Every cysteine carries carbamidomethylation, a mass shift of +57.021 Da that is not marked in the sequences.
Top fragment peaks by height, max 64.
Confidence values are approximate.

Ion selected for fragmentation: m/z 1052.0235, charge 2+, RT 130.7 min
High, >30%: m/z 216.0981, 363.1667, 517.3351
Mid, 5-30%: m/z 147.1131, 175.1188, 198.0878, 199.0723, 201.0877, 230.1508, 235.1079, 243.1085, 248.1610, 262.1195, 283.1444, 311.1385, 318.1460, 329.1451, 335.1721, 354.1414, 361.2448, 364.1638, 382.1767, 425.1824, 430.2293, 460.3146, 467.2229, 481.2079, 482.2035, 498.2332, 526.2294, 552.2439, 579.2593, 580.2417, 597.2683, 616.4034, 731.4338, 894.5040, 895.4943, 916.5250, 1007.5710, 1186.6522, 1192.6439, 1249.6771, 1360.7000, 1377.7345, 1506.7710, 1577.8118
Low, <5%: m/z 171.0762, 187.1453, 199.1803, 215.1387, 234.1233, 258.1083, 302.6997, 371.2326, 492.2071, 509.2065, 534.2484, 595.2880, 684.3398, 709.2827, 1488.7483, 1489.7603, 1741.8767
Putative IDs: {"TNFYAEQGGQIYDVGVLTK": "99%"}
Calculated monoisotopic mass: 2102.0320 Da; Matched intensity: 81%; Backbone bonds with an ion: 16 of 18; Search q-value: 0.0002; Protein: Alanine--tRNA ligase, cytoplasmic (aars-2, O01541); Position in protein: 536-554
Fragment ions: 147.1131 [y1], 187.1453 [int LT-CO], 198.0878 [b2-H2O], 199.0723 [b2-NH3], 201.0877 [int AE], 215.1387 [int LT], 216.0981 [b2], 230.1508 [y2-H2O], 234.1233 [int NF-CO], 235.1079 [int YA], 243.1085 [int QGG], 248.1610 [y2], 258.1083 [int EQ], 262.1195 [int NF], 283.1444 [int FY-CO], 311.1385 [int FY], 329.1451 [int AEQ], 335.1721 [a3], 361.2448 [y3], 363.1667 [b3], 382.1767 [int FYA], 425.1824 [int NFY], 460.3146 [y4], 492.2071 [int YAEQ], 498.2332 [a4], 509.2065 [b4-NH3], 517.3351 [y5], 526.2294 [b4], 579.2593 [b5-H2O], 580.2417 [b5-NH3], 597.2683 [b5], 616.4034 [y6], 709.2827 [b6-NH3], 731.4338 [y7], 894.5040 [y8], 1007.5710 [y9], 1192.6439 [y11], 1249.6771 [y12], 1360.7000 [y13-NH3], 1377.7345 [y13], 1489.7603 [y14-NH3], 1506.7710 [y14], 1577.8118 [y15]

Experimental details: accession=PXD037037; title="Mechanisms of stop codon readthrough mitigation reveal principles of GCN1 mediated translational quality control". Species listed for the study: Caenorhabditis elegans and Homo sapiens. Proteins were cut into peptides with trypsin. Precursors were fragmented using HCD; instrument: Q Exactive HF.